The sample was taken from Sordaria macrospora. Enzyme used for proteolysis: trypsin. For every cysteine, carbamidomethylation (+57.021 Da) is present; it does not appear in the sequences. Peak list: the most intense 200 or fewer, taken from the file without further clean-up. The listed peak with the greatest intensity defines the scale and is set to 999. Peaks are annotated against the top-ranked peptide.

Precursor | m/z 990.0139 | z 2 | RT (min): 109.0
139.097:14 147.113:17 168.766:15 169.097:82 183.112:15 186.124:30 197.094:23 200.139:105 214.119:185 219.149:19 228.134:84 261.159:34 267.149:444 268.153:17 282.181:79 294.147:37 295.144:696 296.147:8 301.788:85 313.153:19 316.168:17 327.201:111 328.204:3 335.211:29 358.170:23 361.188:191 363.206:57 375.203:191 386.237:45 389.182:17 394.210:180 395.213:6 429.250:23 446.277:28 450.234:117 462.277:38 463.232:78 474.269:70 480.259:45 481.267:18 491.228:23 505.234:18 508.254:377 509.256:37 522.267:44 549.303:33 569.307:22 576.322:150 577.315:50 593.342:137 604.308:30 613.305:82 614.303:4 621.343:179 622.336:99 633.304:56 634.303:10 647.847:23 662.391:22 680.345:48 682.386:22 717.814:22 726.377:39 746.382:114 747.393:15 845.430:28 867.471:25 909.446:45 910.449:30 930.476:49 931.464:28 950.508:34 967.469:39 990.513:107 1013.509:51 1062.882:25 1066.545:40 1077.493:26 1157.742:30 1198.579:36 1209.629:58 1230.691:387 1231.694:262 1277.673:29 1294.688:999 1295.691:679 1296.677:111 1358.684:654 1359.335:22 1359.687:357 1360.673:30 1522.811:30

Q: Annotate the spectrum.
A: 147.113 -> y1; 294.147 -> y2; 450.234 -> y4; 613.305 -> y5; 726.377 -> y6; 930.476 -> y8; 1077.493 -> y9; 1358.684 -> y12; 295.144 -> b2; 394.210 -> b3; 508.254 -> b4; 621.343 -> b5; 375.203 -> y3-H2O; 386.237 -> y4-CH4SO; 549.303 -> y5-CH4SO; 662.391 -> y6-CH4SO; 1013.509 -> y9-CH4SO; 1294.688 -> y12-CH4SO; 491.228 -> b4-NH3; 604.308 -> b5-NH3; 1522.811 -> b14-CH4SO; 267.149 -> a2; 480.259 -> a4; 593.342 -> a5; 282.181 -> int IPA; 327.201 -> int VNI; 361.188 -> int FVN; 389.182 -> int AIM(ox)G; 474.269 -> int FVNI; 633.304 -> int PAIM(ox)GF; 268.153 -> a2+i; 296.147 -> b2+i; 328.204 -> int VNI+i; 395.213 -> b3+i; 509.256 -> b4+i; 614.303 -> y5+i; 634.303 -> int PAIM(ox)GF+i; 1295.691 -> y12-CH4SO+i; 1359.687 -> y12+i

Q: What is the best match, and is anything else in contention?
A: FFVNIPAIM(ox)GFLYGVM(ox)K
Estimated confidence: 0.99
Other candidates: nothing close

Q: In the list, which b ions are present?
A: b2, b3, b4 and b5.

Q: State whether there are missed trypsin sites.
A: It has none.

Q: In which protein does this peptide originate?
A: Phosphatidylinositol transfer protein SFH5 (SMACR_03640, A0A8S8ZAY3), residues 288 to 304.

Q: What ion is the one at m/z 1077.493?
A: The peak at m/z 1077.493 comes from y9, that is, the last 9 residues (MGFLYGVMK), charge 1+.